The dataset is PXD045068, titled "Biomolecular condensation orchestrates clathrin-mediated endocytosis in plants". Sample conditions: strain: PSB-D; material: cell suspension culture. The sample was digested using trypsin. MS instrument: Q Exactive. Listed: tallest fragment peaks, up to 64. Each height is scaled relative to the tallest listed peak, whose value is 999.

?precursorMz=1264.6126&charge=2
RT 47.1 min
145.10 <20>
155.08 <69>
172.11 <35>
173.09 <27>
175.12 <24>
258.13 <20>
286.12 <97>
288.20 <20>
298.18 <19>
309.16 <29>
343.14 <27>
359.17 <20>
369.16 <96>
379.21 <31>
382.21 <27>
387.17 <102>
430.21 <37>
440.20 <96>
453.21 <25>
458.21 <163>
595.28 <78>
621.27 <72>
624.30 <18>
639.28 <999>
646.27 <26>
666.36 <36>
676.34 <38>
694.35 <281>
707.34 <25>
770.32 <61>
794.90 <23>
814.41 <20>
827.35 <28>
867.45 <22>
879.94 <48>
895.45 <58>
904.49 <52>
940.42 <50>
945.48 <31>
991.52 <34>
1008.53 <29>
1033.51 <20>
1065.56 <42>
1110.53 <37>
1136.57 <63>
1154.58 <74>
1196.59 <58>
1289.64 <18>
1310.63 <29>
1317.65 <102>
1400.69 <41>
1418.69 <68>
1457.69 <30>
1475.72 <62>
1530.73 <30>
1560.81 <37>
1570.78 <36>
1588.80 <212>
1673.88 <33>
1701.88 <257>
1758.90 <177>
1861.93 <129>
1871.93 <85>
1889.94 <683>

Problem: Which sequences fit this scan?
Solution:
1) IQHTDVPLSYYTGLLGMPGMTAY	firm, 99%

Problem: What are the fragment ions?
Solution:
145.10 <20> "int. TA-CO"
155.08 <69> "int. PG"
172.11 <35> "none"
173.09 <27> "int. TA"
175.12 <24> "none"
258.13 <20> "none"
286.12 <97> "int. GMP"
288.20 <20> "none"
298.18 <19> "int. PLS"
309.16 <29> "none"
343.14 <27> "int. GMPG"
359.17 <20> "none"
369.16 <96> "none"
379.21 <31> "b(3)"
382.21 <27> "none"
387.17 <102> "int. PGMT"
430.21 <37> "none"
440.20 <96> "none"
453.21 <25> "int. HTDV"
458.21 <163> "int. PGMTA"
595.28 <78> "b(5)"
621.27 <72> "y(6)-H2O"
624.30 <18> "int. PLSYY"
639.28 <999> "y(6)"
646.27 <26> "none"
666.36 <36> "a(6)"
676.34 <38> "b(6)-H2O"
694.35 <281> "b(6)"
707.34 <25> "none"
770.32 <61> "y(7)"
794.90 <23> "b(14)++"
814.41 <20> "none"
827.35 <28> "y(8)"
867.45 <22> "none"
879.94 <48> "b(16)++"
895.45 <58> "none"
904.49 <52> "b(8)"
940.42 <50> "y(9)"
945.48 <31> "b(17)++"
991.52 <34> "b(9)"
1008.53 <29> "none"
1033.51 <20> "none"
1065.56 <42> "none"
1110.53 <37> "y(11)"
1136.57 <63> "b(10)-H2O"
1154.58 <74> "b(10)"
1196.59 <58> "none"
1289.64 <18> "a(11)"
1310.63 <29> "none"
1317.65 <102> "b(11)"
1400.69 <41> "b(12)-H2O"
1418.69 <68> "b(12)"
1457.69 <30> "b(13)-H2O"
1475.72 <62> "b(13)"
1530.73 <30> "none"
1560.81 <37> "a(14)"
1570.78 <36> "b(14)-H2O"
1588.80 <212> "b(14)"
1673.88 <33> "none"
1701.88 <257> "b(15)"
1758.90 <177> "b(16)"
1861.93 <129> "none"
1871.93 <85> "b(17)-H2O"
1889.94 <683> "b(17)"

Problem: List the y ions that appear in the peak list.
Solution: y6, y7, y8, y9 and y11.

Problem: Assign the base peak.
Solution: m/z 639.28: y(6), the last 6 residues (PGMTAY), charge 1+.

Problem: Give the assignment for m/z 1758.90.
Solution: For m/z 1758.90, the assignment is b(16): the first 16 residues (IQHTDVPLSYYTGLLG), charge 1+.

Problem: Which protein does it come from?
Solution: NADP-dependent alkenal double bond reductase P2 (P2, Q39173), residues 120 to 142 (other genes whose proteins hold it: 12).